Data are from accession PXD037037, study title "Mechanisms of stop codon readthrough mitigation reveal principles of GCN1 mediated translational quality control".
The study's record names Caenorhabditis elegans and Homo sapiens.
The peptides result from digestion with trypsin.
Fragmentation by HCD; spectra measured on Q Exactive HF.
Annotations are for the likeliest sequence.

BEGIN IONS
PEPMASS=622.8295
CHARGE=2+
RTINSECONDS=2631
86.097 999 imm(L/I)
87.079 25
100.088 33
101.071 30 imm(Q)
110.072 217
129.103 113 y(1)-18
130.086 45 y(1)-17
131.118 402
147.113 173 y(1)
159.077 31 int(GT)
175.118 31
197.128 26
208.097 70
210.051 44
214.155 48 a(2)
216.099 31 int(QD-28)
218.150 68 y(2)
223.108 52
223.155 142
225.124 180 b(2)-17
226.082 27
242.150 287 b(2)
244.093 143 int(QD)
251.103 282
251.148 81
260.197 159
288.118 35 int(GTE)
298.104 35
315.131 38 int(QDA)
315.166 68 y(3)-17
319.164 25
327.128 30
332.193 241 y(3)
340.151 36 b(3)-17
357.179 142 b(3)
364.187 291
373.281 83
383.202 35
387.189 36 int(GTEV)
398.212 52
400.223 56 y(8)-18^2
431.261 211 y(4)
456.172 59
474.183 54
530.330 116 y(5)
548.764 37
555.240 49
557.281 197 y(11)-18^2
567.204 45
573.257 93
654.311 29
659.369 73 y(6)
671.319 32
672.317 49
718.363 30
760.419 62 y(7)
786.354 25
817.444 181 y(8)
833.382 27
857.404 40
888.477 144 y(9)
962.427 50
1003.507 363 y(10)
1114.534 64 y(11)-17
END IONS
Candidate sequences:
1) IQDAGTEVVNAK (prob. 0.99)
Modified residues: none
Theoretical neutral mass: 1243.6408 Da
Error: +2.9 ppm
Cleavages seen: 10 of 11